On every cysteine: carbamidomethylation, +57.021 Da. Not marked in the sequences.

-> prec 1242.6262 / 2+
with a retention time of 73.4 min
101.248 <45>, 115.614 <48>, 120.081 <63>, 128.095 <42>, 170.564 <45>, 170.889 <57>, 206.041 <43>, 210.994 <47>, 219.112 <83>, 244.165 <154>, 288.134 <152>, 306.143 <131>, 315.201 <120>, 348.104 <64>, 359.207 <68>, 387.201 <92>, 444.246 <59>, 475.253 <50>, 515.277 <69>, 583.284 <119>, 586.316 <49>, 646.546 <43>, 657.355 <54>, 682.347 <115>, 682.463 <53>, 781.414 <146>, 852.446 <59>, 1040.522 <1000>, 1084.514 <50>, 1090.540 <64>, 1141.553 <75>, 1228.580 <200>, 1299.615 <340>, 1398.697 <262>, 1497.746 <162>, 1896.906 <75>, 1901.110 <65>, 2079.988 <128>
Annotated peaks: {"y2 +PK": 244.17, "y3 +A": 315.20, "y4 +E": 444.25, "y5 +A": 515.28, "y6 +A": 586.32, "y7 +A": 657.36, "y14": 1084.51, "y15 +G": 1141.55, "y16 +S": 1228.58, "y17 +A": 1299.62, "y18 +V": 1398.70, "y19 +V": 1497.75, "y27++": 1040.52, "b2 +FA": 219.11, "b3 +S": 306.14, "y9-H2O": 781.41, "b3-H2O": 288.13, "b4-H2O": 387.20, "imm(F)": 120.08}
Top hit: FASVPSGGGGGIVVASGGGGGGAAAAAEAPK
Certainty: probable, 90%
Other candidates: nothing close
PTMs: none | Chemical formula: C106H170N32O37 | Calculated monoisotopic mass: 2483.2405 Da | Precursor error: -1.1 ppm | Bond coverage: 15 of 30 | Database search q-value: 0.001

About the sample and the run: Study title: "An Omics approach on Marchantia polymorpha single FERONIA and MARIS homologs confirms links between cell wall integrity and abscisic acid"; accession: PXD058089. In terms of species, the sample is from Marchantia polymorpha. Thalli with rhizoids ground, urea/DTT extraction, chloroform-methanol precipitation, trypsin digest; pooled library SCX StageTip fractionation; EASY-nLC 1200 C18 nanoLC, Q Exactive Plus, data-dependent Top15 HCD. Experimental condition: run type: fraction series; material: thallus with rhizoids; pooled conditions: Tak-1, Tak-2, Mpfer-1, Mpmri-1; extract: strong cation exchange fractionation; fraction: SCX fraction 5. Proteolytic enzyme: trypsin. MS/MS on Q Exactive Plus, fragmentation by HCD.